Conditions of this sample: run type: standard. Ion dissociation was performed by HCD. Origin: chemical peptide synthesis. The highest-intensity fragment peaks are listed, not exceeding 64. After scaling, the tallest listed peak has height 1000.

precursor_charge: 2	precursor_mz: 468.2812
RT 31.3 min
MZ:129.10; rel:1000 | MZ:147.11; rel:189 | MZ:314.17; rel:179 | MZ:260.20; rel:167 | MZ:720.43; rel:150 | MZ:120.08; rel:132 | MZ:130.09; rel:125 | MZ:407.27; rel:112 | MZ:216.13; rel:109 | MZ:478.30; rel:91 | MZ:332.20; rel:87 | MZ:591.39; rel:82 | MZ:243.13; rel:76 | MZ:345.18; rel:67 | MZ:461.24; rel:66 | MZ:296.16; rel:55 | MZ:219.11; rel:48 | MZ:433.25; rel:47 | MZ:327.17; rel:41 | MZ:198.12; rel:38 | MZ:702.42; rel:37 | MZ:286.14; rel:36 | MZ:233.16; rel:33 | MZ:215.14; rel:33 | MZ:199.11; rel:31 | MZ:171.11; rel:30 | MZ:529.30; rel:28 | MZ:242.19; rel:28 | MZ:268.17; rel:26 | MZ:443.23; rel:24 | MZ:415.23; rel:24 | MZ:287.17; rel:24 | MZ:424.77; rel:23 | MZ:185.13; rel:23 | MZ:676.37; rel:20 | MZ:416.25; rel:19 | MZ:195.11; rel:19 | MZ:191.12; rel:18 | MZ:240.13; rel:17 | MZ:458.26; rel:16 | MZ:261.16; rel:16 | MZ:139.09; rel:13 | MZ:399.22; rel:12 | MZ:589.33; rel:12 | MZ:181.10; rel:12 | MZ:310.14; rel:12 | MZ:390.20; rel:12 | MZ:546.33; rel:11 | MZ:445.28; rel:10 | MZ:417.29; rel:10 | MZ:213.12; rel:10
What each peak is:
- 147.11: y1 +K
- 260.20: y2 +L
- 407.27: y3 +F
- 478.30: y4 +A
- 591.39: y5 +L
- 720.43: y6 +E
- 424.77: y7^2 +K
- 216.13: b2 +SK
- 345.18: b3 +E
- 458.26: b4 +L
- 529.30: b5 +A
- 676.37: b6 +F
- 129.10: y1-H2O
- 130.09: y1-NH3
- 242.19: y2-H2O
- 702.42: y6-H2O
- 416.25: y7-NH3^2
- 198.12: b2-H2O
- 199.11: b2-NH3
- 327.17: b3-H2O
- 185.13: int LA
- 191.12: int AF-CO
- 215.14: int EL-CO
- 219.11: int AF
- 233.16: int FL-CO
- 243.13: int EL
- 261.16: int FL
- 296.16: int ELA-H2O
- 314.17: int ELA
- 332.20: int LAF
- 445.28: int LAFL
- 461.24: int ELAF
- 120.08: immonium F
Rank 1: SKELAFLK (prob. 99%)
Modifications: none
Molecular formula: C44H74N10O12
Intensity explained: 90%
Backbone bonds with an ion: 7 of 7
Neutral mass: 934.548 Da
Order taken from the database: none